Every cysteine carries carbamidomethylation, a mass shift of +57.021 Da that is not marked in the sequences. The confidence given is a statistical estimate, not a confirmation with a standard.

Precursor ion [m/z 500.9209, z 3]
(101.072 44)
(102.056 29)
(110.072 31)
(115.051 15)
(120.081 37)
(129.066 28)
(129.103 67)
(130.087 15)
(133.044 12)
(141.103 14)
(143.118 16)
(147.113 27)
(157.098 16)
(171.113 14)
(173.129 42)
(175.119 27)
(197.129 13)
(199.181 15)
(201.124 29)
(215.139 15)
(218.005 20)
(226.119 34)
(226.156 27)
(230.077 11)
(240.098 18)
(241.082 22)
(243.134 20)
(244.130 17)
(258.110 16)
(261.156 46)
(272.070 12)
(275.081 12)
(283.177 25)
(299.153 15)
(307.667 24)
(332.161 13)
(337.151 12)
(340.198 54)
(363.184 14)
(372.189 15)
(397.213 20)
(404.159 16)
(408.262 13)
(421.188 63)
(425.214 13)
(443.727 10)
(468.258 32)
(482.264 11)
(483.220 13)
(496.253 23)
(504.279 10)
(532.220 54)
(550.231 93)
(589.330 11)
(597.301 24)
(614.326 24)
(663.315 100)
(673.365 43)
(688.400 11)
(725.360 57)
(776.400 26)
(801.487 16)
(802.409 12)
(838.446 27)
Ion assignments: 147.11: y1, 261.16: y2, 421.19: y3, 550.23: y4, 663.32: y5, 332.16: y5^2, 776.40: y6, 340.20: b2, 468.26: b3, 597.30: b4, 299.15: b4^2, 725.36: b5, 363.18: b5^2, 838.45: b6, 129.10: y1-H2O, 130.09: y1-NH3, 244.13: y2-NH3, 404.16: y3-NH3, 532.22: y4-H2O, 443.73: y7-H2O^2, 226.12: b3-NH3^2, 215.14: int(LE-CO), 240.10: int(QE-H2O), 243.13: int(LE), 258.11: int(QE), 275.08: int(CN), 483.22: int(PQEQ), 101.07: imm Q, 102.06: imm E, 133.04: imm C(cam)
Shortlist:
#1 K(+114.04)PQEQLLECNK 99%
Intensity explained: 59%; Bonds covered: 9 of 10; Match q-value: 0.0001; From protein: Solute carrier family 2, facilitated glucose transporter member 12 (SLC2A12, Q8TD20); Protein positions: 593-603; Taxon: Homo sapiens; Measured neutral mass: 1499.741 Da; Order taken from the database: K1-P2

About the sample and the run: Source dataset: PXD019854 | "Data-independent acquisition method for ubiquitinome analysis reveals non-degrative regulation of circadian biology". Organism(s): Homo sapiens. Sample details: strain: U2OS; material: cells; treatment: MG132 (proteasome inhibitor); dose: 10 µM; time: 4 h; medium: DMEM with 10% fetal bovine serum; extract: diGly (K-ε-GG) antibody enrichment; fraction: pool P2. Proteins were digested with trypsin. Fragment spectra were generated by HCD and measured on Q Exactive.